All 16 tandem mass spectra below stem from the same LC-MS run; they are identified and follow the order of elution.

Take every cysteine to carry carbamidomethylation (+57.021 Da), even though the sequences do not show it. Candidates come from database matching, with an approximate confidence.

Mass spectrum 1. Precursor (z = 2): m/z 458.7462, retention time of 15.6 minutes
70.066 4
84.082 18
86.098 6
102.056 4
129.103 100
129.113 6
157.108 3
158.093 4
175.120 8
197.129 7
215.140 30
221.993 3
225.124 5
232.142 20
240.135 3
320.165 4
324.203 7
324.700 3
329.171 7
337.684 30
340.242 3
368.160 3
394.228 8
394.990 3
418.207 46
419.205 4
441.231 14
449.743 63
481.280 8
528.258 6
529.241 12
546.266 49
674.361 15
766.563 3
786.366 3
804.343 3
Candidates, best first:
1) ELKQGEGR, probability 0.99
Modified residues: none
Formula: C37H65N13O14
Organism: Staphylococcus aureus
Observed mass: 915.478 Da
Order not fixed by the main ion series: G5-E6
Ions assigned: 84.082 immonium K-NH3 | 86.098 immonium L/I | 102.056 a1+ | 129.113 immonium R | 157.108 y1-H2O+ | 158.093 y1-NH3+ | 175.120 y1+ | 215.140 a2+ | 225.124 b2-H2O+ | 232.142 y2+ | 329.171 y6-NH3++ | 337.684 y6++ | 394.228 y7++ | 418.207 y4+ | 449.743 precursor-H2O++ | 481.280 b4-H2O+ | 528.258 y5-H2O+ | 529.241 y5-NH3+ | 546.266 y5+ | 674.361 y6+

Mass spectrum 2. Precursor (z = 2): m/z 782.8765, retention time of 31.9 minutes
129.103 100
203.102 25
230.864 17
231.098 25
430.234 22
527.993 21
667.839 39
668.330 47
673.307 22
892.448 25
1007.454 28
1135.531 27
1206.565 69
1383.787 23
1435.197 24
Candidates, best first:
1) TEKAQDSLNDNTTK, probability 0.90
Modified residues: none
Formula: C62H105N19O28
Observed mass: 1563.738 Da
Order not fixed by the main ion series: T1-E2, S7-K14
Ions assigned: 129.103 y1-H2O+ | 203.102 a2+ | 231.098 b2+ | 430.234 b4+ | 667.839 y12++ | 673.307 b6+ | 892.448 y8+ | 1007.454 y9+ | 1135.531 y10+ | 1206.565 y11+

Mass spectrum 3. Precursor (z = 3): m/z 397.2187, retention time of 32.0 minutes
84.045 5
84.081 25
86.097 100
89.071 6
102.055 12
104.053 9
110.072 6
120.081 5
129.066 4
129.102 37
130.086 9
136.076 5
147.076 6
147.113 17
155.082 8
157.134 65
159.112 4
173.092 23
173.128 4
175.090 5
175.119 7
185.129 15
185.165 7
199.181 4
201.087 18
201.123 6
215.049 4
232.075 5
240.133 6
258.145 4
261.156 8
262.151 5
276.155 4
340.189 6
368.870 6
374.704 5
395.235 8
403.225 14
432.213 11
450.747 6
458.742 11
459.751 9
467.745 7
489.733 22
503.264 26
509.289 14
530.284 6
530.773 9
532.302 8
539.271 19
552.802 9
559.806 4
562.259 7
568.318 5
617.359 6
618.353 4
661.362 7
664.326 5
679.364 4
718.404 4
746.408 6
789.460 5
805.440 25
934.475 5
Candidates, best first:
1) ALAESTNKVEK, probability 0.99
Modified residues: none
Formula: C50H88N14O19
Observed mass: 1188.634 Da
Order not fixed by the main ion series: N7-V9
Ions assigned: 84.045 immonium E-H2O | 84.081 immonium K-NH3 | 86.097 immonium L/I | 102.055 immonium E | 129.102 y1-H2O+ | 130.086 y1-NH3+ | 147.113 y1+ | 157.134 a2+ | 173.092 AE-CO internal | 185.129 b2+ | 201.087 AE internal | 258.145 y2-H2O+ | 276.155 y2+ | 403.225 y7++ | 458.742 y8-H2O++ | 467.745 y8++ | 503.264 y9++ | 559.806 y10++ | 617.359 y5+ | 718.404 y6+ | 805.440 y7+ | 934.475 y8+

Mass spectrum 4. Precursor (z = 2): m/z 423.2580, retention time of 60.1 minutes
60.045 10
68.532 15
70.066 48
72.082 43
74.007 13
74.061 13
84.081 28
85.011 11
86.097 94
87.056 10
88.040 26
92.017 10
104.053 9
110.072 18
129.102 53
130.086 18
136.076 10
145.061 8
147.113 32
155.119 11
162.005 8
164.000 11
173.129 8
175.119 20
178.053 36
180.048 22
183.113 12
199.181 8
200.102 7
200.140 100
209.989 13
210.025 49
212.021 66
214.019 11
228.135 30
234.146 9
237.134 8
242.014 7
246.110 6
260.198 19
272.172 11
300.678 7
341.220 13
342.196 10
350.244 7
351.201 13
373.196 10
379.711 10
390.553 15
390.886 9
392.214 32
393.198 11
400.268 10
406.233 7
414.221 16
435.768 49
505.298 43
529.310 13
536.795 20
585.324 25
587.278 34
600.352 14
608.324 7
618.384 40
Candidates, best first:
1) NLIIGTSK, probability 0.99
Modified residues: none
Formula: C37H68N10O12
Organism: Staphylococcus aureus
Observed mass: 844.501 Da
Order not fixed by the main ion series: N1-L2, G5-T6
Ions assigned: 60.045 immonium S | 74.061 immonium T | 84.081 immonium K-NH3 | 86.097 immonium L/I | 87.056 a1+ | 129.102 y1-H2O+ | 130.086 y1-NH3+ | 147.113 y1+ | 200.140 a2+ | 228.135 b2+ | 234.146 y2+ | 246.110 GTS internal | 341.220 b3+ | 392.214 y4+ | 505.298 y5+ | 618.384 y6+

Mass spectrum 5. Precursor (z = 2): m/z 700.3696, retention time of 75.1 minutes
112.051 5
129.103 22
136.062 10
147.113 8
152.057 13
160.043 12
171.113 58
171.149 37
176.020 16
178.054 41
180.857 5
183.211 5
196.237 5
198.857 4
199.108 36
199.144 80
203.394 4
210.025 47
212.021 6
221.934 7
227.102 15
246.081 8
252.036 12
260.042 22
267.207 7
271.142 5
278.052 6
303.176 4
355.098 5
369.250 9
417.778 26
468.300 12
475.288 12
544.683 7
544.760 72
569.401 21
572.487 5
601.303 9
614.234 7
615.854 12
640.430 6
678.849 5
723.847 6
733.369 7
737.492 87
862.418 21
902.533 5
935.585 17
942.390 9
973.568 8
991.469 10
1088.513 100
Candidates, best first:
1) VVIPEEEETQVK, probability 0.99
Modified residues: none
Formula: C61H102N14O23
Organism: Staphylococcus aureus
Observed mass: 1398.725 Da
Order not fixed by the main ion series: P4-E5, T9-V11
Ions assigned: 129.103 y1-H2O+ | 147.113 y1+ | 171.149 a2+ | 199.144 b2+ | 475.288 y4+ | 544.760 y9++ | 601.303 y10++ | 614.234 PEEEE internal | 733.369 y6+ | 862.418 y7+ | 1088.513 y9+

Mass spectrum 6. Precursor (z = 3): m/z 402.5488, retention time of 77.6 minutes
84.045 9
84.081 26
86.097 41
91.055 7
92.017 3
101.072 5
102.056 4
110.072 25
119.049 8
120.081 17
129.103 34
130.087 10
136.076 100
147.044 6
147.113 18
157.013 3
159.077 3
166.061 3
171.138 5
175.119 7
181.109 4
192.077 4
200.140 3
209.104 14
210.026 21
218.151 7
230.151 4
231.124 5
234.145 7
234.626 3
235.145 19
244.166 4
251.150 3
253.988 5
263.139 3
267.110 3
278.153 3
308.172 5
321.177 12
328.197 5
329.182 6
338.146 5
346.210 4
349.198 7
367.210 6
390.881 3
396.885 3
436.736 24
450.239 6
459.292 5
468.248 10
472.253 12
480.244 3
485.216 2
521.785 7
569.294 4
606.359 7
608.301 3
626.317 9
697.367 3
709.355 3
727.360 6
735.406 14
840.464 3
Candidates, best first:
1) YVAHEFIQAK, probability 0.99
Modified residues: none
Formula: C57H84N14O15
Organism: Staphylococcus aureus
Observed mass: 1204.625 Da
Order not fixed by the main ion series: none
Ions assigned: 84.045 immonium E-H2O | 84.081 immonium K-NH3 | 86.097 immonium L/I | 101.072 immonium Q | 102.056 immonium E | 110.072 immonium H | 120.081 immonium F | 129.103 y1-H2O+ | 130.087 y1-NH3+ | 136.076 immonium Y | 147.113 y1+ | 181.109 AH-CO internal | 200.140 y2-H2O+ | 209.104 AH internal | 218.151 y2+ | 230.151 y4++ | 235.145 a2+ | 263.139 b2+ | 267.110 HE internal | 308.172 VAH internal | 328.197 y3-H2O+ | 329.182 y3-NH3+ | 338.146 AHE internal | 346.210 y3+ | 436.736 y7++ | 459.292 y4+ | 472.253 y8++ | 485.216 AHEF internal | 521.785 y9++ | 606.359 y5+ | 735.406 y6+

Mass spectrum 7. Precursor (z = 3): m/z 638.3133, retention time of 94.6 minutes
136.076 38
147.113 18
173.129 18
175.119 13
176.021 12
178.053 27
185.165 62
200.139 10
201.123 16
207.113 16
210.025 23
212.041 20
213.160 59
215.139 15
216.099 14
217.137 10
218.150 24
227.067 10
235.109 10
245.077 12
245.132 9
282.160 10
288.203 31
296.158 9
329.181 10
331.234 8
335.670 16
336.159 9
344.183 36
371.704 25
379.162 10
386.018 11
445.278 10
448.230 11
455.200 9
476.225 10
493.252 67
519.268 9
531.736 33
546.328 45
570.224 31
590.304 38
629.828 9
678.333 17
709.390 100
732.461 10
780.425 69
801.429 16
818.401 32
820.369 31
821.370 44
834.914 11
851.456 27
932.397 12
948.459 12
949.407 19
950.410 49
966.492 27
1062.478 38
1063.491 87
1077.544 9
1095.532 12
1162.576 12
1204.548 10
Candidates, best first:
1) AGLHNPPMEDAAYTNIAK, probability 0.99
Modified residues: none
Formula: C83H129N23O27S
Observed mass: 1911.918 Da
Order not fixed by the main ion series: A1-N5
Ions assigned: 136.076 immonium Y | 147.113 y1+ | 200.139 y2-H2O+ | 201.123 y2-NH3+ | 207.113 AY-CO internal | 216.099 TN internal | 218.150 y2+ | 227.067 ED-H2O internal | 235.109 AY internal | 245.077 ED internal | 329.181 TNI internal | 331.234 y3+ | 335.670 b7-NH3++ | 344.183 b7++ | 379.162 YTN internal | 445.278 y4+ | 455.200 PPME internal | 476.225 b5-NH3+ | 493.252 b5+ | 531.736 b10++ | 546.328 y5+ | 570.224 PPMED internal | 590.304 b6+ | 709.390 y6+ | 780.425 y7+ | 818.401 b8+ | 851.456 y8+ | 966.492 y9+ | 1062.478 b10+ | 1095.532 y10+ | 1204.548 b12+

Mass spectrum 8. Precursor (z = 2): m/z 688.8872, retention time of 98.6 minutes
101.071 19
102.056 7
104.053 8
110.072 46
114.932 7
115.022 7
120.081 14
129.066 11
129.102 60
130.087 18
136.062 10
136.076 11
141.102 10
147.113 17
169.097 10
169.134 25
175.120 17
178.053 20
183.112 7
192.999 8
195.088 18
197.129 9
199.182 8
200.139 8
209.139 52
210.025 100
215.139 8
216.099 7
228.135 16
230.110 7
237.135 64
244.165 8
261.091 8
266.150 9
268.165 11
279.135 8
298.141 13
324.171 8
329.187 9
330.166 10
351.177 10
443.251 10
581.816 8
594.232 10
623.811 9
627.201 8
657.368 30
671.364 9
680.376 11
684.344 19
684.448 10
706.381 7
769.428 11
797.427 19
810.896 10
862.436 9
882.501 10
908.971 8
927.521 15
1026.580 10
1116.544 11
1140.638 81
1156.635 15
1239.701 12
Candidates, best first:
1) HVNVNEITVRPV, probability 0.99
Modified residues: none
Formula: C60H101N19O18
Organism: Staphylococcus aureus
Observed mass: 1375.760 Da
Order not fixed by the main ion series: N5-E6, I7-R10, P11-V12
Ions assigned: 102.056 immonium E | 110.072 immonium H | 197.129 y2-H2O+ | 209.139 a2+ | 215.139 y2+ | 237.135 b2+ | 351.177 b3+ | 443.251 EITV internal | 581.816 b10++ | 680.376 precursor-NH3++ | 684.448 y6+ | 927.521 y8+ | 1026.580 y9+ | 1140.638 y10+ | 1239.701 y11+

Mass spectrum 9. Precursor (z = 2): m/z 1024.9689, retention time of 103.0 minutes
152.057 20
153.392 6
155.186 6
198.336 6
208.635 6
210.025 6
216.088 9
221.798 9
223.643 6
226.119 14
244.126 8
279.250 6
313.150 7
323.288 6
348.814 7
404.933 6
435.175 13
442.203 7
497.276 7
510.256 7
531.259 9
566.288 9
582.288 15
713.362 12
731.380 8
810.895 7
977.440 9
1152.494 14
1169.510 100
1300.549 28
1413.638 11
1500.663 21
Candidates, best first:
1) ATAASFSLMPSSNSDGNYTK, probability 0.90
Modified residues: none
Formula: C86H133N23O33S
Observed mass: 2047.923 Da
Order not fixed by the main ion series: A1-A3, A4-F6, P10-D15, G16-K20
Ions assigned: 226.119 b3-H2O+ | 244.126 b3+ | 531.259 b6-H2O+ | 582.288 y5+ | 731.380 b8-H2O+ | 1169.510 y11+ | 1300.549 y12+ | 1413.638 y13+ | 1500.663 y14+

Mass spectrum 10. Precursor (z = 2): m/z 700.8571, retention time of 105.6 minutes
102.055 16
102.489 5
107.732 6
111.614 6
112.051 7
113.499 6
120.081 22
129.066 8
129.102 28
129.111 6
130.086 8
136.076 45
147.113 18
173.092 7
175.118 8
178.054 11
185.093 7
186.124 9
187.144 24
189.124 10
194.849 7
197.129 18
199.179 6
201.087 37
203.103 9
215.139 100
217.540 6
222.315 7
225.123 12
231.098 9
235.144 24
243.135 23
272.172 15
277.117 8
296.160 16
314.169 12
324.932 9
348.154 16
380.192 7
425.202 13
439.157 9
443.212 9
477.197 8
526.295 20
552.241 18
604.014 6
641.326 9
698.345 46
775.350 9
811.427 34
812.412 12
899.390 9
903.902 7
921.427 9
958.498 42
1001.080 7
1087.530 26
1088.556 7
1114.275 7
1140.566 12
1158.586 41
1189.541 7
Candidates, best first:
1) EIAEFIGDHEIK, probability 0.99
Modified residues: none
Formula: C63H97N15O21
Organism: Staphylococcus aureus
Observed mass: 1399.700 Da
Order not fixed by the main ion series: E1-I2, H9-I11
Ions assigned: 102.055 a1+ | 120.081 immonium F | 129.102 y1-H2O+ | 130.086 y1-NH3+ | 147.113 y1+ | 173.092 AE-CO internal | 201.087 AE internal | 215.139 a2+ | 225.123 b2-H2O+ | 243.135 b2+ | 277.117 EF internal | 296.160 b3-H2O+ | 314.169 b3+ | 348.154 AEF internal | 380.192 HEI internal | 425.202 b4-H2O+ | 439.157 GDHE internal | 443.212 b4+ | 526.295 y4+ | 641.326 y5+ | 698.345 y6+ | 811.427 y7+ | 958.498 y8+ | 1087.530 y9+ | 1140.566 y10-H2O+ | 1158.586 y10+

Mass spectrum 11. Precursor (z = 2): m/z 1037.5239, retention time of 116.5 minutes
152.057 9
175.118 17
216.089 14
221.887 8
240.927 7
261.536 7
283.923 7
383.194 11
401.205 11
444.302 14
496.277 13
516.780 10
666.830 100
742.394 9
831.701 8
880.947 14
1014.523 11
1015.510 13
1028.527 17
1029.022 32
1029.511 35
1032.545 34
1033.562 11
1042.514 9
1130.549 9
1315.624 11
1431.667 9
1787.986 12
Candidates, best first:
1) ALESIIDNADETTQERLR, probability 0.90
Modified residues: none
Formula: C85H144N26O34
Observed mass: 2073.033 Da
Order not fixed by the main ion series: A1-E3, I5-D7, N8-D10, E11-E15, R16-L17
Ions assigned: 175.118 y1+ | 383.194 b4-H2O+ | 401.205 b4+ | 444.302 y3+ | 496.277 b5-H2O+ | 666.830 y11++ | 742.394 b7+ | 880.947 y15++ | 1014.523 y8-H2O+ | 1015.510 y8-NH3+ | 1028.527 precursor-H2O++ | 1029.022 precursor-NH3++ | 1032.545 y8+ | 1042.514 b10+ | 1130.549 y9-NH3+ | 1315.624 y11-NH3+

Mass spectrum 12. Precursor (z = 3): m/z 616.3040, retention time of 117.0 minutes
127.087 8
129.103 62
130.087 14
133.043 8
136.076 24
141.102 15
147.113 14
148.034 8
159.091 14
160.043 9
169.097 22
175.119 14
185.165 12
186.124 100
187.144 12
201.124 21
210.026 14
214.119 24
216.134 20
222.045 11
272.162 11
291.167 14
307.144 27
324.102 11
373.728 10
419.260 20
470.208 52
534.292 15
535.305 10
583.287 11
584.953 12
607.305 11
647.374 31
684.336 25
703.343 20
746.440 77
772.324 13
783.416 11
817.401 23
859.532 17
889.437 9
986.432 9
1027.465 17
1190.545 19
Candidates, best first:
1) NVDLSKYDEVTIYCK, probability 0.99
Modified residues: only the fixed ones
Formula: C81H127N19O28S
Observed mass: 1845.890 Da
Order not fixed by the main ion series: N1-V2, D3-L4, S5-K6, D8-E9
Ions assigned: 129.103 y1-H2O+ | 130.087 y1-NH3+ | 133.043 immonium C(cam) | 136.076 immonium Y | 147.113 y1+ | 186.124 a2+ | 201.124 LS internal | 214.119 b2+ | 216.134 SK internal | 307.144 y2+ | 324.102 YC internal | 470.208 y3+ | 583.287 y4+ | 684.336 y5+ | 703.343 y11++ | 783.416 y6+ | 817.401 y13++ | 1027.465 y8+ | 1190.545 y9+
Apparently also in the isolation window: NPDQWMNTIVIDKGSK (3+, m/z 615.98): 291.167 y3+ | 419.260 y4+ | 534.292 y5+ | 647.374 y6+ | 746.440 y7+ | 859.532 y8+

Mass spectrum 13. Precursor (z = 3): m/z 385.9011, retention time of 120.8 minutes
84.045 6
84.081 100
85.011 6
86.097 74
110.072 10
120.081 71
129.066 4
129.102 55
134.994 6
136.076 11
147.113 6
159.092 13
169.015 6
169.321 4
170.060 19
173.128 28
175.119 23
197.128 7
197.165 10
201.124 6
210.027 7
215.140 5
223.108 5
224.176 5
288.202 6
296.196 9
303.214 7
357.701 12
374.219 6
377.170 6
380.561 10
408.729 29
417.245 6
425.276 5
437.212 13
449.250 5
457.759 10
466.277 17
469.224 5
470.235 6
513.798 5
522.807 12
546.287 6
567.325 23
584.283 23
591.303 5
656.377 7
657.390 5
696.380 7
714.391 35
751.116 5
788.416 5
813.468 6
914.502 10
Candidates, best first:
1) KITVFTYKR, probability 0.99
Modified residues: none
Formula: C55H90N14O13
Organism: Staphylococcus aureus
Observed mass: 1154.681 Da
Order not fixed by the main ion series: K1-I2
Ions assigned: 84.081 immonium K-NH3 | 86.097 immonium L/I | 120.081 immonium F | 136.076 immonium Y | 173.128 TV-CO internal | 175.119 y1+ | 197.128 IT-H2O internal | 201.124 TV internal | 215.140 IT internal | 224.176 b2-H2O+ | 303.214 y2+ | 357.701 y5++ | 425.276 b4-NH3+ | 449.250 y3-NH3+ | 457.759 y7++ | 466.277 y3+ | 567.325 y4+ | 696.380 y5-H2O+ | 714.391 y5+ | 813.468 y6+ | 914.502 y7+

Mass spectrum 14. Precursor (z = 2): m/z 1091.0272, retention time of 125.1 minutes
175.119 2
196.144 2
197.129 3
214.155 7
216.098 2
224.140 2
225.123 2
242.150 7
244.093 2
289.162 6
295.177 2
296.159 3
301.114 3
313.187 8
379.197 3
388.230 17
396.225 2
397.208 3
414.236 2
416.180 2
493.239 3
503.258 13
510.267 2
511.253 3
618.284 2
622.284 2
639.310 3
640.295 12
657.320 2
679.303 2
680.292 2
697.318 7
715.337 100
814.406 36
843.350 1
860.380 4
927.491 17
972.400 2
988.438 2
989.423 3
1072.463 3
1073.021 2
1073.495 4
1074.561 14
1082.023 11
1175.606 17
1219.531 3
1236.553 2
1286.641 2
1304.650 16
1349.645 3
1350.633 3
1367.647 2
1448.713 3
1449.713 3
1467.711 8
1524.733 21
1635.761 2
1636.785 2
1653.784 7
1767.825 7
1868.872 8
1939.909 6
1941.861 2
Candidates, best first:
1) QLATNEGYETFIVPDDVGGR, probability 0.99
Modified residues: none
Formula: C95H145N25O34
Organism: Staphylococcus aureus
Observed mass: 2180.040 Da
Order not fixed by the main ion series: Q1-L2
Ions assigned: 175.119 y1+ | 197.129 VP internal | 214.155 a2+ | 216.098 TN internal | 224.140 b2-H2O+ | 225.123 b2-NH3+ | 242.150 b2+ | 244.093 NE internal | 289.162 y3+ | 295.177 b3-H2O+ | 296.159 b3-NH3+ | 301.114 NEG internal | 313.187 b3+ | 388.230 y4+ | 396.225 b4-H2O+ | 397.208 b4-NH3+ | 414.236 b4+ | 416.180 ATNE internal | 503.258 y5+ | 510.267 b5-H2O+ | 511.253 b5-NH3+ | 618.284 y6+ | 639.310 b6-H2O+ | 640.295 b6-NH3+ | 657.320 b6+ | 697.318 b7-NH3+ | 715.337 y7+ | 814.406 y8+ | 860.380 b8-NH3+ | 927.491 y9+ | 988.438 b9-H2O+ | 989.423 b9-NH3+ | 1074.561 y10+ | 1082.023 precursor-H2O++ | 1175.606 y11+ | 1236.553 b11-H2O+ | 1286.641 y12-H2O+ | 1304.650 y12+ | 1349.645 b12-H2O+ | 1350.633 b12-NH3+ | 1367.647 b12+ | 1448.713 b13-H2O+ | 1449.713 b13-H2O+ isotope | 1467.711 y13+ | 1524.733 y14+ | 1635.761 y15-H2O+ | 1653.784 y15+ | 1767.825 y16+ | 1868.872 y17+ | 1939.909 y18+

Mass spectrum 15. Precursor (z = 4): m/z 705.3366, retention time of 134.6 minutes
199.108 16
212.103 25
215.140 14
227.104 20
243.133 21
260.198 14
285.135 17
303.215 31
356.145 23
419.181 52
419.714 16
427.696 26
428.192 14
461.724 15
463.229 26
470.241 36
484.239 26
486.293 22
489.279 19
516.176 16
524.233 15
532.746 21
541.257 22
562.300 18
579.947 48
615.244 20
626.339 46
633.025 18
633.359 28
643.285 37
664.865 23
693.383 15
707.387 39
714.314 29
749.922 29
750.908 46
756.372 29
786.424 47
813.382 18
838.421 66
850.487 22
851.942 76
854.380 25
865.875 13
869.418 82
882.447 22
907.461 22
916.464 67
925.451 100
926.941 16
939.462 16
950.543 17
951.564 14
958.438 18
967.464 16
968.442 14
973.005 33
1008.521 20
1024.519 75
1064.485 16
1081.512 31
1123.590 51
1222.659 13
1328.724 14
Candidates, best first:
1) HFKDDPNINPEECVVVSPDHGGVTR, probability 0.99
Modified residues: only the fixed ones
Formula: C120H184N36O41S
Organism: Staphylococcus aureus
Observed mass: 2817.317 Da
Order not fixed by the main ion series: H1-F2, K3-D5, P6-N7, P10-E11, E12-C13, P18-D19, G21-R25
Ions assigned: 199.108 PE-CO internal | 212.103 PN internal | 227.104 PE internal | 285.135 b2+ | 356.145 PEE internal | 419.181 b7-NH3++ | 419.714 y8++ | 427.696 b7++ | 463.229 y9++ | 484.239 b8++ | 489.279 y5+ | 516.176 PEEC internal | 532.746 b9-NH3++ | 541.257 b9++ | 562.300 y11++ | 579.947 y16+++ | 615.244 PEECV internal | 626.339 y6+ | 643.285 b5+ | 714.314 PEECVV internal | 756.372 y14++ | 838.421 y8+ | 854.380 b7+ | 869.418 y16++ | 925.451 y9+ | 967.464 b8+ | 1024.519 y10+ | 1064.485 b9-NH3+ | 1081.512 b9+ | 1123.590 y11+ | 1222.659 y12+

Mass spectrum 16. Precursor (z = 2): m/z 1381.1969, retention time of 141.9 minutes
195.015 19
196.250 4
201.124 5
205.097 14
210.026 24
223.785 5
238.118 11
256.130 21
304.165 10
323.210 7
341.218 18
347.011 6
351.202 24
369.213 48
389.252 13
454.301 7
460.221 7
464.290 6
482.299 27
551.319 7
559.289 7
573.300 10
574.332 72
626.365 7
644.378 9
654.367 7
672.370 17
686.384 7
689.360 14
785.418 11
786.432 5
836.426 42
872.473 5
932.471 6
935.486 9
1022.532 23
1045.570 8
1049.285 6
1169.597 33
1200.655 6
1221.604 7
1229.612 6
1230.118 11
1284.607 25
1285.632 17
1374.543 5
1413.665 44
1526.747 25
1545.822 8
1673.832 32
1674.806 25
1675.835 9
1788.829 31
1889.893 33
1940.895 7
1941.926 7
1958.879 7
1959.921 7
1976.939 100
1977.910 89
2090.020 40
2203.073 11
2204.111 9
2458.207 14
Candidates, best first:
1) GFVPASLISTDFIEDFSVFDGQTIR, probability 0.99
Modified residues: none
Formula: C127H189N29O40
Organism: Staphylococcus aureus
Observed mass: 2760.379 Da
Order not fixed by the main ion series: G1-F2, P4-S6, G21-Q22, T23-R25
Ions assigned: 201.124 SL internal | 205.097 b2+ | 238.118 PAS-H2O internal | 256.130 PAS internal | 304.165 b3+ | 369.213 PASL internal | 389.252 y3+ | 482.299 PASLI internal | 559.289 b6+ | 574.332 y5+ | 644.378 a7+ | 654.367 b7-H2O+ | 672.370 b7+ | 689.360 y6+ | 836.426 y7+ | 872.473 b9+ | 935.486 y8+ | 1022.532 y9+ | 1169.597 y10+ | 1229.612 y22++ | 1230.118 y22++ isotope | 1284.607 y11+ | 1413.665 y12+ | 1526.747 y13+ | 1673.832 y14+ | 1788.829 y15+ | 1889.893 y16+ | 1958.879 y17-H2O+ | 1959.921 y17-NH3+ | 1976.939 y17+ | 2090.020 y18+ | 2203.073 y19+ | 2458.207 y22+

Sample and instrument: Species of origin: Staphylococcus aureus. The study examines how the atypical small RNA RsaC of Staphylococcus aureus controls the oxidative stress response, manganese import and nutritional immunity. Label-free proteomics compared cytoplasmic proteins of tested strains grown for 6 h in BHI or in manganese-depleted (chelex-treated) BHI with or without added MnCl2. Sample conditions: material: cytoplasmic proteins; method: label-free nanoLC-MS/MS. The protein sample was treated with trypsin for digestion.